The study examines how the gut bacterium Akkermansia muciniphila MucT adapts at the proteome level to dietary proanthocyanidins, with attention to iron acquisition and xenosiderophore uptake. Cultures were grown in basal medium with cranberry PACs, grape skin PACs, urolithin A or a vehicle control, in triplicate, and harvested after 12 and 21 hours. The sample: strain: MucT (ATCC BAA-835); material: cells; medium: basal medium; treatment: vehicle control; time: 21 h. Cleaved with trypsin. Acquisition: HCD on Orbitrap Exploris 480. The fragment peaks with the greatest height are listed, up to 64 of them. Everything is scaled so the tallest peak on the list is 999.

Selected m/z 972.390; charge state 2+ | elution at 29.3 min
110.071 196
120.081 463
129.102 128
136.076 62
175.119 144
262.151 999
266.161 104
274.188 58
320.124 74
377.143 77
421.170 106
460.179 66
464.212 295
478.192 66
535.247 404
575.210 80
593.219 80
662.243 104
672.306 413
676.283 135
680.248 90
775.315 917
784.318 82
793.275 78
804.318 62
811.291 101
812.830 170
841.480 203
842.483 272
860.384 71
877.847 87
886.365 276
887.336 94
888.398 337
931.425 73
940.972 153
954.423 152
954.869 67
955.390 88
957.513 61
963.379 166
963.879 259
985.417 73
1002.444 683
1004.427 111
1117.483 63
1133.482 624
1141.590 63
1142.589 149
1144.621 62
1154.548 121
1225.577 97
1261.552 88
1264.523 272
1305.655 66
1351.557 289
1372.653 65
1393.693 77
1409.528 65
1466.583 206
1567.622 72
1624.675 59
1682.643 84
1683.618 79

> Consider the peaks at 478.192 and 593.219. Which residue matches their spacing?
It works out to 115.027, which fits aspartate (D) (residue mass 115.027).

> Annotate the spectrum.
y1 175.119, y2 262.151, y4 464.212, y5 535.247, y6 672.306, y7 775.315, y8 888.398, y9 1002.444, y10 1133.482, y11 1264.523, y12 1351.557, y12++ 676.283, y13 1466.583, y14++ 784.318, y15++ 812.830, y16++ 886.365, b3 320.124, b4 377.143, b5 478.192, b6 593.219, b7 680.248, b8 811.291, b13 1409.528, y9-NH3 985.417, y15-NH3++ 804.318, y16-NH3++ 877.847, b5-H2O 460.179, b6-H2O 575.210, b7-H2O 662.243, b8-H2O 793.275, parent-H2O++ 963.379, parent-NH3++ 963.879, int. DFGT 421.170, immonium H 110.071, immonium F 120.081

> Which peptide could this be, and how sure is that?
GDFGTDSMMNICHASDSR (prob. 0.99)